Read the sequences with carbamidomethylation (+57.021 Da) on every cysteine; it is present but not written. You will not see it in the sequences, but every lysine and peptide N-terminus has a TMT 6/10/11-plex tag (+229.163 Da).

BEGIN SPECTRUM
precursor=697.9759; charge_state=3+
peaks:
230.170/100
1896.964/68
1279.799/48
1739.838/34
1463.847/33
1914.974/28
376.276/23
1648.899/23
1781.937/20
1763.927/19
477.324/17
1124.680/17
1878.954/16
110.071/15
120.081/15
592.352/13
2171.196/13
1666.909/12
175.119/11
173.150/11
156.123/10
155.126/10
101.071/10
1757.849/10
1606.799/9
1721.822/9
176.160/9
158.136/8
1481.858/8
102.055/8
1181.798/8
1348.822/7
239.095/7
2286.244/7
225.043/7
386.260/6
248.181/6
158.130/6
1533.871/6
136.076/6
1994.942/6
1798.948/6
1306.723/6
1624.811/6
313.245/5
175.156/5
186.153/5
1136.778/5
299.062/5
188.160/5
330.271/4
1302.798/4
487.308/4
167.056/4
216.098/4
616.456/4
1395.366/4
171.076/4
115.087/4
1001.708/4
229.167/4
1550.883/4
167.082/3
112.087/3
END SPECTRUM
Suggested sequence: GKKYDS(ph)DS(ph)DDD
Conf.: fairly confident
Other candidates: none found
Mods: phosphorylation on S6 and phosphorylation on S8
Calculated mass: 2090.9055 Da
Mass error: +0.2 ppm
Share of listed intensity explained: 25%
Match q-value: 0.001
Protein match: Thioredoxin domain-containing protein 9 (TXNDC9, O14530)
Protein's organism: Homo sapiens
Neutral mass: 2090.906 Da
Order not fixed by the main ion series: G1-K3, Y4-D5, S6-D11
Fragment ions:
m/z 230.170: intact tag
m/z 1279.799: b(5)
m/z 1463.847: b(7)-H3PO4
m/z 1348.822: b(6)-H3PO4
m/z 136.076: imm Y
m/z 616.456: a(2)
m/z 1001.708: b(3)

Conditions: Sample from Homo sapiens. The proteins had been digested by trypsin. Spectra were acquired on Q Exactive HF-X. Processing: isotope clusters collapsed and converted to charge 1; other peaks left as measured.